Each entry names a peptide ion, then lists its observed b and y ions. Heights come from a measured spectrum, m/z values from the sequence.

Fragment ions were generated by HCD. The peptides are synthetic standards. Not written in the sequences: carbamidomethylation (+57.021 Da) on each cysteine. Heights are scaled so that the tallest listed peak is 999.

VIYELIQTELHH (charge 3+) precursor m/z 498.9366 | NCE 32
136.078 (859) imm Y | 156.077 (679) y1 | 213.160 (739) b2 |
318.659 (50) y5^2+ | 376.223 (110) b3 | 382.688 (80) y6^2+ |
439.230 (100) y7^2+ | 495.772 (100) y8^2+ | 505.266 (430) b4 |
535.262 (260) y4 | 560.293 (100) y9^2+ | 618.350 (200) b5 |
636.310 (999) y5 | 641.825 (160) y10^2+ | 764.369 (869) y6 |
877.453 (609) y7 | 990.537 (480) y8 | 1119.579 (180) y9

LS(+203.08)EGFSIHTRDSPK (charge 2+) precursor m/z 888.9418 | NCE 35
244.166 (749) y2 | 331.198 (629) y3 | 622.823 (250) y11^2+ |
687.344 (200) y12^2+ | 703.373 (689) y6 | 840.432 (999) y7 |
953.516 (360) y8 | 1040.548 (400) y9 | 1244.638 (699) y11

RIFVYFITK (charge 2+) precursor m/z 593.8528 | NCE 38
147.113 (290) y1 | 248.160 (440) y2 | 270.192 (20) b2 |
361.245 (40) y3 | 417.261 (60) b3 | 508.313 (20) y4 |
516.329 (380) b4 | 520.800 (20) b8^2+ | 671.376 (10) y5 |
679.393 (889) b5 | 826.461 (999) b6 | 939.545 (170) b7 |
1040.593 (40) b8

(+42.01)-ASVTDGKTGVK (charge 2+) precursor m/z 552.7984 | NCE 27
147.113 (110) y1 | 201.087 (180) b2 | 246.181 (10) y2 |
300.155 (190) b3 | 303.203 (30) y3 | 401.203 (110) b4 |
403.224 (230) y8^2+ | 404.250 (80) y4 | 452.759 (220) y9^2+ |
496.275 (519) y10^2+ | 589.367 (210) y6 | 704.394 (310) y7 |
802.394 (10) b8 | 805.441 (999) y8 | 859.416 (30) b9 |
904.510 (90) y9 | 958.484 (20) b10 | 991.542 (60) y10

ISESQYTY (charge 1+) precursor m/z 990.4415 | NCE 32
182.081 (263) y1 | 201.123 (999) b2 | 283.129 (666) y2 |
330.166 (806) b3 | 417.198 (806) b4 | 446.192 (298) y3 |
545.257 (736) b5 | 708.320 (438) b6 | 809.368 (123) b7

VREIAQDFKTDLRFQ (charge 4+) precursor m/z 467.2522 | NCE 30
147.076 (340) y1 | 193.113 (40) b3^2+ | 256.177 (40) b2 |
285.174 (60) b5^2+ | 294.145 (100) y2 | 385.219 (549) b3 |
433.223 (50) y10^3+ | 450.246 (190) y3 | 454.253 (260) y7^2+ |
498.303 (999) b4 | 527.788 (330) y8^2+ | 563.330 (380) y4 |
569.341 (569) b5 | 585.301 (559) y9^2+ | 649.330 (330) y10^2+ |
652.336 (180) b11^2+ | 678.357 (240) y5 | 684.849 (130) y11^2+ |
779.405 (639) y6 | 907.500 (140) y7 | 1054.568 (40) y8